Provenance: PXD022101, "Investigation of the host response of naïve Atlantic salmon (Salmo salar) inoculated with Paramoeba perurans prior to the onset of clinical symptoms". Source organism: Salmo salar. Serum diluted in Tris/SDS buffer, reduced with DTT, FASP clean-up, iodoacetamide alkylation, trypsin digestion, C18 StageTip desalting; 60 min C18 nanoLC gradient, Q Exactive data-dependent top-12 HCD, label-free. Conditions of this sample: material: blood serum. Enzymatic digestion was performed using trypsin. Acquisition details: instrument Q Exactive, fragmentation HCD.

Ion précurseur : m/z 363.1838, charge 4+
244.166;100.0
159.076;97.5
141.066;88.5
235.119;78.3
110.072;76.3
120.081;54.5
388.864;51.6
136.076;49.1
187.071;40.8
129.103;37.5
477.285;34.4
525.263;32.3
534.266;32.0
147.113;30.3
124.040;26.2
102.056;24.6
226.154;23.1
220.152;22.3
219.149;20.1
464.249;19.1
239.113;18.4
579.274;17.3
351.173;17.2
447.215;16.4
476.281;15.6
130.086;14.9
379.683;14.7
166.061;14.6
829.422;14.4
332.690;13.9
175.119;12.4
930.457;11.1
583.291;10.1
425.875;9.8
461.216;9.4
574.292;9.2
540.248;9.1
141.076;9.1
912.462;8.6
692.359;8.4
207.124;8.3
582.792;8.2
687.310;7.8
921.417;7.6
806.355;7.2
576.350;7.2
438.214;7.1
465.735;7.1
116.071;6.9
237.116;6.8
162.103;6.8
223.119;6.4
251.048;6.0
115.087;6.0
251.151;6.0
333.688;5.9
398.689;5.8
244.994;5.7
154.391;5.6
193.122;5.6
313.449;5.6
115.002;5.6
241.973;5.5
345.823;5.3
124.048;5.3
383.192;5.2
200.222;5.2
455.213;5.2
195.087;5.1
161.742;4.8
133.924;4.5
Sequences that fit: {"VGEPHTHLDGYPK": "high, 99%"}
Mods: none | Calculated mass: 1448.7048 Da | Mass error: +0.9 ppm | Backbone bonds with an ion: 9 of 12 | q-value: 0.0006 | Protein match: Hemopexin (hpxa, A0A1S3PQV6) | Neutral mass: 1448.706 Da | Order taken from the database: V1-E3, G10-Y11
Peak identities: 102.056 [immonium E]; 110.072 [immonium H]; 129.103 [a2]; 130.086 [y1-NH3]; 136.076 [immonium Y]; 147.113 [y1]; 226.154 [y2-H2O]; 244.166 [y2]; 379.683 [b7++]; 383.192 [b4]; 388.864 [y10+++]; 464.249 [y4]; 465.735 [y8++]; 525.263 [y9-H2O++]; 534.266 [y9++]; 579.274 [y5]; 582.792 [y10++]; 583.291 [y10++ iso1]; 692.359 [y6]; 829.422 [y7]; 912.462 [y8-H2O]; 930.457 [y8]